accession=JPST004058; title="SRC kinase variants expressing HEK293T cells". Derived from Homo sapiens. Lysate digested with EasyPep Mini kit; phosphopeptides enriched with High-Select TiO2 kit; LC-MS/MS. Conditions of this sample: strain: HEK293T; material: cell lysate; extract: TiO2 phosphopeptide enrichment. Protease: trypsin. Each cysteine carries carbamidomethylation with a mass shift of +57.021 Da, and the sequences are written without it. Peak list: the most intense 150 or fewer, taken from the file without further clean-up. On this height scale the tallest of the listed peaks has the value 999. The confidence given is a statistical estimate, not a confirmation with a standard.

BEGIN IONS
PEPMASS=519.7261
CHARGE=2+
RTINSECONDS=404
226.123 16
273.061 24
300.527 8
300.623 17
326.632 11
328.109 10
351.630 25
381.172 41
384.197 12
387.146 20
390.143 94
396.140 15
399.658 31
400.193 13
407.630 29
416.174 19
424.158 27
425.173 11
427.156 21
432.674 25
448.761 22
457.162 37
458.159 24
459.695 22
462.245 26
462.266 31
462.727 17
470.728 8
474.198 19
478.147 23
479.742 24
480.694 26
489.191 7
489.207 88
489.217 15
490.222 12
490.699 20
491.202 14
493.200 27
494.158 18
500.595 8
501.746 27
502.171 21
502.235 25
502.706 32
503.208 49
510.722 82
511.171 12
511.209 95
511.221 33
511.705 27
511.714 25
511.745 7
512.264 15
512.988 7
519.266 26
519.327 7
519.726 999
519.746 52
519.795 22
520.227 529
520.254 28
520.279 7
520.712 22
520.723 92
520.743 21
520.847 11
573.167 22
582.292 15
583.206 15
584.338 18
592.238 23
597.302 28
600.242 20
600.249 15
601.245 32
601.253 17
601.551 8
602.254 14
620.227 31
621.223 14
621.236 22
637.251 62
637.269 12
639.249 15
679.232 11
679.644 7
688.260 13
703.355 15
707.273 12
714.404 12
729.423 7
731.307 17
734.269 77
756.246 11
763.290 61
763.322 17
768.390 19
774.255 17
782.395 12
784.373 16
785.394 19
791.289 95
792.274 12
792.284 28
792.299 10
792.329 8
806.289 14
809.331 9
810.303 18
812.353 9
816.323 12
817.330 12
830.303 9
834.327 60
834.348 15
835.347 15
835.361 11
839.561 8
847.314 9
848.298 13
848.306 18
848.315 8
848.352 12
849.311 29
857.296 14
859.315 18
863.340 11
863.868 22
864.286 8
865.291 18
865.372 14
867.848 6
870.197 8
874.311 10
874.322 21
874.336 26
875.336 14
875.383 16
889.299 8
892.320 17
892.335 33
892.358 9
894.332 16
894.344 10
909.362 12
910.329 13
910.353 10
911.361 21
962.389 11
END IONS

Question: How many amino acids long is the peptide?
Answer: Peptide length = 8 residues.

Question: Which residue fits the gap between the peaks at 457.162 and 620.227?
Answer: The spacing comes out at 163.065. That corresponds to tyrosine (Y), residue mass 163.063.

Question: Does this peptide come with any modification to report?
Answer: Yes. Modification entry: phosphorylation on Y3.

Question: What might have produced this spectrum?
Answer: RGY[Phospho]YNGTK
Estimated probability: 95%

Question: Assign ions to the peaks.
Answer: 387.146 = b6-18^2, 432.674 = y7-18^2, 457.162 = b3, 510.722 = precursor-18^2, 511.209 = precursor-17^2, 511.221 = precursor-18^2 13C, 511.714 = precursor-17^2 13C, 519.726 = precursor^2, 520.227 = precursor^2 13C, 582.292 = y5, 620.227 = b4, 734.269 = b5, 763.290 = a6, 774.255 = b6-17, 791.289 = b6, 792.299 = b6 13C, 874.322 = b7-18, 892.335 = b7

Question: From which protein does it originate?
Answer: Peptidyl-prolyl cis-trans isomerase-like 1 (PPIL1, Q9Y3C6), residues 45 to 52.